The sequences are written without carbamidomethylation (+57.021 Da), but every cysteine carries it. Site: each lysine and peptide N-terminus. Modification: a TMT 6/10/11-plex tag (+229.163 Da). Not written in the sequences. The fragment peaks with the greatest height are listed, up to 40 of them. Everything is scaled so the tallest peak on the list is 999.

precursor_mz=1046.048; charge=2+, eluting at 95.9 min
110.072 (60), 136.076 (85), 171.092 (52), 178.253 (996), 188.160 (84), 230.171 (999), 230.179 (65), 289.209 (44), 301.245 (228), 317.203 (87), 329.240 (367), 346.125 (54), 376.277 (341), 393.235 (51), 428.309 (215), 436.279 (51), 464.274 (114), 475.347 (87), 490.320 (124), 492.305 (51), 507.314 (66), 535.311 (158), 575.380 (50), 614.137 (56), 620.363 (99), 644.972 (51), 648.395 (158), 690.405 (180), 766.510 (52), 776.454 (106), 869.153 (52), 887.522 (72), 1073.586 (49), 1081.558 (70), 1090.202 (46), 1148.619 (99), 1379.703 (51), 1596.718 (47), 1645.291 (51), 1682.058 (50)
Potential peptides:
1. SFAIGAVM(ox)DVYSDNK: 99%
Modifications: oxidation on M8 | Molecular formula: C87[13C]8H149N19[15N]2O29S | Calculated mass: 2090.0760 Da | Intensity explained: 43% | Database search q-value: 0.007 | From protein: Chromosome segregation ATPase-like protein (Dhaf_0670, B8FVU9) | Order not shown by the fragments: G5-A6, V7-D13
Peak annotations: 136.076: imm(Y); 230.171: cleaved tag; 289.209: a1; 317.203: b1; 376.277: y1; 436.279: a2; 464.274: b2; 490.320: y2; 507.314: a3; 535.311: b3; 648.395: b4; 776.454: b6; 1073.586: b9-CH4SO; 1379.703: y11-CH4SO

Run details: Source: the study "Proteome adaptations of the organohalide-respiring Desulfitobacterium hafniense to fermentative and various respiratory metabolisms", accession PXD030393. Organism: Desulfitobacterium hafniense DCB-2. The sample: strain: DCB-2; material: cells; extract: OFF-Gel peptide fraction; fraction: 01. Cleavage enzyme: trypsin. Recorded with HCD fragmentation (instrument: Orbitrap Fusion Lumos).